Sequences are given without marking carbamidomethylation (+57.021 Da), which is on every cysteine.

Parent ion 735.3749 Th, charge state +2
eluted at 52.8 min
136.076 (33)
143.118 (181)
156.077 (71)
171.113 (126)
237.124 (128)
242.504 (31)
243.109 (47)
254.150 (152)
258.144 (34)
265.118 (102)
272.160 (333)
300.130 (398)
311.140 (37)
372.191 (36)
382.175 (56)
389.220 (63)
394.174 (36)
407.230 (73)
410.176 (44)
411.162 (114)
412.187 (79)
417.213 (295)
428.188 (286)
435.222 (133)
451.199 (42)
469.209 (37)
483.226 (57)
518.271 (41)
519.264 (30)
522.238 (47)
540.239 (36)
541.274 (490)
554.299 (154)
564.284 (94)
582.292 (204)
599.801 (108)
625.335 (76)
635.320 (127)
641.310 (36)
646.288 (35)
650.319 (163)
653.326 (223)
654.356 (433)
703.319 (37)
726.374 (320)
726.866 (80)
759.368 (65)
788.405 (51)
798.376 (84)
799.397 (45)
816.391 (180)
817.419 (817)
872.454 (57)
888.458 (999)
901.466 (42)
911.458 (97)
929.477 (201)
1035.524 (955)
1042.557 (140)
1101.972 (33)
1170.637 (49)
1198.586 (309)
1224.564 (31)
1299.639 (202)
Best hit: GITYFAYLIQGSH (prob. 0.99)
Monoisotopic mass: 1468.7351 Da; Error: +0.1 ppm; Intensity explained: 92%; Measured neutral mass: 1468.735 Da
Identified fragments:
136.076  immonium Y
143.118  a2
156.077  y1
171.113  b2
237.124  internal-TY-CO
243.109  y2
254.150  b3-H2O
265.118  internal-TY
272.160  b3
300.130  y3
311.140  internal-YF
382.175  internal-YFA
394.174  internal-TYF-H2O
407.230  a4
410.176  y4-H2O
411.162  y4-NH3
412.187  internal-TYF
417.213  b4-H2O
428.188  y4
435.222  b4
483.226  internal-TYFA
518.271  y9 2+
541.274  y5
554.299  a5
564.284  b5-H2O
582.292  b5
599.801  y10 2+
625.335  a6
635.320  b6-H2O
641.310  y11-H2O 2+
650.319  y11 2+
653.326  b6
654.356  y6
726.374  precursor-H2O 2+
726.866  precursor-NH3 2+
798.376  b7-H2O
816.391  b7
817.419  y7
888.458  y8
911.458  b8-H2O
929.477  b8
1035.524  y9
1042.557  b9
1198.586  y10
1299.639  y11

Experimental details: Experimental condition: run type: standard. The experiment used HCD for fragmentation. No biological sample was used; the peptides were synthesised.